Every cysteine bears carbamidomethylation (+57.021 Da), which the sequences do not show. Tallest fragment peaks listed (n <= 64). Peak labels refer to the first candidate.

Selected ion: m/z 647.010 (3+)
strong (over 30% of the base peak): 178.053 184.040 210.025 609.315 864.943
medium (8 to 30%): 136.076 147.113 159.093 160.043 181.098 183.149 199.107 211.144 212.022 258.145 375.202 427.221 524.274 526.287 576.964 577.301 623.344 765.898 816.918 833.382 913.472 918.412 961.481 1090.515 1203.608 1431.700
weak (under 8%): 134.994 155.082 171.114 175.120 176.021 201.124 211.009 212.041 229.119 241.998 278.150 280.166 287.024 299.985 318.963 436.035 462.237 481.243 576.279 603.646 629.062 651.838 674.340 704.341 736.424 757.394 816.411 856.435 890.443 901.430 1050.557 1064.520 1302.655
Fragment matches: 147.113 is y(1), 159.093 is W immonium, 183.149 is a(2), 211.144 is b(2), 258.145 is y(2)-H2O, 427.221 is int. PTVE, 462.237 is y(3), 481.243 is y(7)²⁺, 524.274 is int. PPTVE, 526.287 is int. PTVEV, 576.279 is y(4), 576.964 is y(14)³⁺, 577.301 is y(14)³⁺ 13C, 609.315 is y(15)³⁺, 623.344 is int. PPTVEV, 651.838 is y(10)²⁺, 704.341 is y(5), 736.424 is b(7), 757.394 is y(12)-NH3²⁺, 765.898 is y(12)²⁺, 816.411 is y(13)²⁺, 816.918 is y(13)²⁺ 13C, 833.382 is y(6), 856.435 is y(14)-NH3²⁺, 864.943 is y(14)²⁺, 913.472 is y(15)²⁺, 961.481 is y(7), 1090.515 is y(8), 1203.608 is y(9), 1302.655 is y(10), 1431.700 is y(11)
Putative IDs:
#1 IPPTVEVIEKEQNWEK - 99%
PTMs: none
Molecular formula: C88H139N21O28
Calculated monoisotopic mass: 1938.0098 Da
Explained intensity: 53%
Source protein: Spindle and centriole-associated protein 1 (Spice1, Q8C804)
Protein's organism: Mus musculus
Observed mass: 1938.008 Da

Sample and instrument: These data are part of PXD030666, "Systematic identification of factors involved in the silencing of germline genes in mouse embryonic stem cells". Species: Mus musculus. Lysis in Tris/NaCl/Triton buffer with sonication; anti-USP7 immunoprecipitation on Protein A/G magnetic beads; SDS elution; trypsin digestion; nanoLC-MS/MS on EASY-nLC 1000 coupled to a Q Exactive Plus. Recorded for this sample: material: embryonic stem cells; genotype: Usp7 knockout; treatment: anti-USP7 immunoprecipitation; extract: USP7 immunoprecipitate. The sample was digested using trypsin. Tandem mass spectra were obtained on Q Exactive Plus.